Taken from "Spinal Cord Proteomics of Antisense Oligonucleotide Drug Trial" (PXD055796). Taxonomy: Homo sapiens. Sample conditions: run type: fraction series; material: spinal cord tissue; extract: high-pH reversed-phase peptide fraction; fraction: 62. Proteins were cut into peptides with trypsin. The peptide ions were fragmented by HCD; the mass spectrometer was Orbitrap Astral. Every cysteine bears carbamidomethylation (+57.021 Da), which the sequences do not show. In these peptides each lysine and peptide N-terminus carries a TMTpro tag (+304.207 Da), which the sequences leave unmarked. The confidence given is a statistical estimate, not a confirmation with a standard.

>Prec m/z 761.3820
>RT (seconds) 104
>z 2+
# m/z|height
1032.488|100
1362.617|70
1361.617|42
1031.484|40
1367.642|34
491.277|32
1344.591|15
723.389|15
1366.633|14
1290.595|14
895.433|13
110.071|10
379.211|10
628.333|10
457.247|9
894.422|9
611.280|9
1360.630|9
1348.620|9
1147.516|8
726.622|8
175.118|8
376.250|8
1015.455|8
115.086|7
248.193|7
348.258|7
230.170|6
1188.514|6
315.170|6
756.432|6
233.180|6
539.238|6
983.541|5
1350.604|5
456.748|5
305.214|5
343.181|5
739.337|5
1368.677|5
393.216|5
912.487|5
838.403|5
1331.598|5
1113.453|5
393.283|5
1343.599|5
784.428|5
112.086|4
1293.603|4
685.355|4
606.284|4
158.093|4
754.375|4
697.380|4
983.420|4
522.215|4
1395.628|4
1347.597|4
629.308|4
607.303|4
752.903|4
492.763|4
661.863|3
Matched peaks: y1 = 175.12; y3 = 379.21; y4 = 539.24; y8 = 894.42; y9 = 1031.48; b1 = 376.25; b2 = 491.28; b3 = 628.33; b4 = 685.36; b5 = 784.43; b6 = 912.49; b6(2+) = 456.75; y1-17 = 158.09; y4-17 = 522.22; a1 = 348.26; a5 = 756.43; immonium H = 110.07; immonium R-17 = 112.09; whole tag = 305.21
Best match: ADHGVQACFGR [99%]
PTMs: only the fixed ones
Elemental formula: C58[13C]7H101N19[15N]2O19S
Precursor error: +1.0 ppm
Intensity explained: 26%
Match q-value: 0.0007
Protein: Guanine nucleotide-binding protein G(i) subunit alpha-2 (GNAI2, P04899)
Order not fixed by the main ion series: F9-G10